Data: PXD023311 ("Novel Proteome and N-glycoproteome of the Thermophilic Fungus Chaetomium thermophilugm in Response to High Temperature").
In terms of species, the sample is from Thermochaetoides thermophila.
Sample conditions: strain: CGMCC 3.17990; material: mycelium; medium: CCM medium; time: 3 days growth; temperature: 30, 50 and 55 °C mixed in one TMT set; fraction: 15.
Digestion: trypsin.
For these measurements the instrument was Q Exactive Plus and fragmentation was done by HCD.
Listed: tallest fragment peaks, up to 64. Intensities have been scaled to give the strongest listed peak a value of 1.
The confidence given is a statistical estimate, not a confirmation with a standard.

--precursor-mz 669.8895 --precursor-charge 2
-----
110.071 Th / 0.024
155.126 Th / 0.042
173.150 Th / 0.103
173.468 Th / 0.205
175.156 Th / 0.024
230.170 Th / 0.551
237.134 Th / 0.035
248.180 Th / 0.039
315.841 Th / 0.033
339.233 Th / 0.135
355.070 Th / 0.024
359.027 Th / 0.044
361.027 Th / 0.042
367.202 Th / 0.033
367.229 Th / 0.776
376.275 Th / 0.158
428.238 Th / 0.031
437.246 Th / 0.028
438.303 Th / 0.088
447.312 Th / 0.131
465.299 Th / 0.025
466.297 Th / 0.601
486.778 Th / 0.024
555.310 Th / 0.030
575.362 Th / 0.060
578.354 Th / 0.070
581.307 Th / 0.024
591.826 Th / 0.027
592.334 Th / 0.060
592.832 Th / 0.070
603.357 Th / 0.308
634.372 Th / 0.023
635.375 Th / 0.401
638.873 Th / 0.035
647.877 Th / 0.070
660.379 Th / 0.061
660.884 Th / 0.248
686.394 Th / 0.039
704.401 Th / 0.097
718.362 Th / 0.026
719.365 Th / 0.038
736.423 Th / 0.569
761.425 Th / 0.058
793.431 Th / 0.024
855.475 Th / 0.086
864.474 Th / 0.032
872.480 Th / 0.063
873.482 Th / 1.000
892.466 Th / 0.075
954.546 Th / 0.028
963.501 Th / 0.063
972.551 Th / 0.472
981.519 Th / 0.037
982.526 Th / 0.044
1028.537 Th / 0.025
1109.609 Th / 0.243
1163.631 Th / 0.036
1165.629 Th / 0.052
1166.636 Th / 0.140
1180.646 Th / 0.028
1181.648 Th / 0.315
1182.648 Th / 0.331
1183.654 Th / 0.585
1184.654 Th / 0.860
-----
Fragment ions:
immonium H 110.071
tag ion 230.170
VH internal 237.134
a1 339.233
b1 367.229
y1 376.275
y6-H2O++ 428.238
y6++ 437.246
a2 438.303
y2 447.312
b2 466.297
y7++ 486.778
a3 575.362
y3 578.354
b3 603.357
y4 635.375
prec-H2O++ 660.884
b4-H2O 686.394
b4 704.401
y5 736.423
b5 761.425
y6-H2O 855.475
a6 864.474
y6 873.482
b6 892.466
y7-H2O 954.546
b7 963.501
y7 972.551
Proposed sequence: (+229.16)-HVHTGMAK(+229.16) (near certain, 99%)
Modified residues: a TMT 6/10/11-plex tag on the N-terminus and a TMT 6/10/11-plex tag on K8
Chemical formula: C53[13C]8H101N15[15N]2O14S
Monoisotopic mass: 1337.7644 Da
Explained intensity: 62%
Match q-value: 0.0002
Protein's organism: Chaetomium thermophilum
Precursor neutral mass: 1337.764 Da
Stretches of unproven order: none